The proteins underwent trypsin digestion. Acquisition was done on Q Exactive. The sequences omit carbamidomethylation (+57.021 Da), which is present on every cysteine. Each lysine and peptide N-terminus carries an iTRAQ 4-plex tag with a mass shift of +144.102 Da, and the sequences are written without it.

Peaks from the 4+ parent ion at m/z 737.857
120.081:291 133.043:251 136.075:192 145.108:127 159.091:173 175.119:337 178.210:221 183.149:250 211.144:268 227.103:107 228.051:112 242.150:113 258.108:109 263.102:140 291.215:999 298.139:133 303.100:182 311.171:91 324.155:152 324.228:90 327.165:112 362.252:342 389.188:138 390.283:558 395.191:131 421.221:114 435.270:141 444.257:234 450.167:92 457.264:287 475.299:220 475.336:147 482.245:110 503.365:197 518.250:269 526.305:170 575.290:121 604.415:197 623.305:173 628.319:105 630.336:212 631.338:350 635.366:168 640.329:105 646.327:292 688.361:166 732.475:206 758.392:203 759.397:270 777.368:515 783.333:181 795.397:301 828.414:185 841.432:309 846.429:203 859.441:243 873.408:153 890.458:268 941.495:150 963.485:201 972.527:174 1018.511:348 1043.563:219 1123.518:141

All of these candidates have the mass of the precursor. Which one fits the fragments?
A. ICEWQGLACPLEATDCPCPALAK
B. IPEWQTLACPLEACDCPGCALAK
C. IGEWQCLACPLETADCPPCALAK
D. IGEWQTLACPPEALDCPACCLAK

Pick D, IGEWQTLACPPEALDCPACCLAK. Per candidate, the matched b and y ions number 4 for A, 3 for B, 7 for C and 15 for D.

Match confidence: very high, 99%
Peak annotations: 291.215 (y_1) | 362.252 (y_2) | 475.336 (y_3) | 635.366 (y_4) | 795.397 (y_5) | 963.485 (y_7) | 482.245 (y_7++) | 1123.518 (y_8) | 873.408 (y_14++) | 444.257 (b_3) | 630.336 (b_4) | 758.392 (b_5) | 859.441 (b_6) | 972.527 (b_7) | 1043.563 (b_8) | 841.432 (b_6-H2O) | 298.139 (internal PEA) | 324.155 (internal PPE) | 395.191 (internal PPEA) | 623.305 (internal PPEALD) | 133.043 (immonium C(cam)) | 159.091 (immonium W) | 145.108 (tag ion)